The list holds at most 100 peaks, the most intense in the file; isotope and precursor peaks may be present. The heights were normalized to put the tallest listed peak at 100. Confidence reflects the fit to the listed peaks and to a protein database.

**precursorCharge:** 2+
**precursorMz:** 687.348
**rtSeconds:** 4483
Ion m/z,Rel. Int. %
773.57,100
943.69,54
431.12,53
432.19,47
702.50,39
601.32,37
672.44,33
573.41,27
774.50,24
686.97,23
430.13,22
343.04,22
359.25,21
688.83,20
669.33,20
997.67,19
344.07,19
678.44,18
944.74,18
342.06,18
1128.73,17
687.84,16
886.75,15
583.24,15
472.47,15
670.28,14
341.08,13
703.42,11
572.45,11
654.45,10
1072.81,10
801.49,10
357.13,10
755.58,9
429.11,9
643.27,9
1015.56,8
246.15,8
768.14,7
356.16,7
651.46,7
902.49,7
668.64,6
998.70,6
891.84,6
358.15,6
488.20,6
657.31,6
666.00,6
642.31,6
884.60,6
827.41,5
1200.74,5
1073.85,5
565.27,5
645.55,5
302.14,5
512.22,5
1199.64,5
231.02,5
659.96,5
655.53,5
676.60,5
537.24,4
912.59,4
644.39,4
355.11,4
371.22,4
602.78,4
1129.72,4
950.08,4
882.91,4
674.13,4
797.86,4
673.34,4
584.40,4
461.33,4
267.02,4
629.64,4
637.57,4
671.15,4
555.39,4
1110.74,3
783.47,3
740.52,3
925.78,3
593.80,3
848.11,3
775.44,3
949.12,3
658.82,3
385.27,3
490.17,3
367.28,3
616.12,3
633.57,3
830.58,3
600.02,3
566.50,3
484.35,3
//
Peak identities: 246.15 y2, 302.14 b3, 343.04 y6-H2O++, 359.25 y3, 431.12 b4, 472.47 y4, 488.20 b5, 572.45 y11++, 573.41 y5, 583.24 b6-H2O, 584.40 b6-H2O 13C, 601.32 b6, 654.45 b7-H2O, 655.53 b7-H2O 13C, 672.44 b7, 673.34 b7 13C, 678.44 precursor-H2O++, 702.50 y6, 703.42 y6 13C, 755.58 y7-H2O, 773.57 y7, 774.50 y7 13C, 783.47 b8-H2O, 801.49 b8, 884.60 b9-H2O, 886.75 y8, 902.49 b9, 943.69 y9, 944.74 y9 13C, 997.67 b10-H2O, 998.70 b10-H2O 13C, 1015.56 b10, 1072.81 y10, 1073.85 y10 13C, 1110.74 b11-H2O, 1128.73 b11, 1129.72 b11 13C, 1199.64 b12
ID: DDAEGLAETILAR (prob. 0.99)
Chemical formula: C57H96N16O23
Explained intensity: 60%
Bonds covered: 11 of 12
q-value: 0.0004
Protein: DNA-directed RNA polymerase subunit beta (rpoB, A0A1M5ZRY5)
Position in protein: 382-394
Neutral mass: 1372.681 Da

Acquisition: Pellets sonicated, supernatant proteins enriched with StrataClean beads; SDS-PAGE lanes cut and in-gel digested (pairwise pellets: S-Trap plus basic pH RP fractionation). C18 nanoLC 100 min gradient, CID on LTQ Orbitrap, Orbitrap Velos Pro or Orbitrap Elite. The protein sample was treated with trypsin for digestion. Fragmentation = CID. The fragment scans are low resolution (about ±0.5 m/z).